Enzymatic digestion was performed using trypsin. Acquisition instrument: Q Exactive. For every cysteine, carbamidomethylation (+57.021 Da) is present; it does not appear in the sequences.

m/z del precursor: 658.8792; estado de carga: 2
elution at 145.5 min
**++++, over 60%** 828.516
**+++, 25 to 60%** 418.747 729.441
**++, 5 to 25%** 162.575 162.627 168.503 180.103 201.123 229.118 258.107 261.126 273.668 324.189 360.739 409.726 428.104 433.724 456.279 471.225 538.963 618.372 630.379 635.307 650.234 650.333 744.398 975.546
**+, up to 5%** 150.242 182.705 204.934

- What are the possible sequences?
  EVLM[+15.9949]VVEQLLK [0.99]

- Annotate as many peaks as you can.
  201.123 a2 | 229.118 b2 | 258.107 internal EQ | 261.126 internal LM[+15.9949] | 324.189 b3-18 | 471.225 b4-18 | 630.379 y5 | 729.441 y6 | 828.516 y7 | 975.546 y8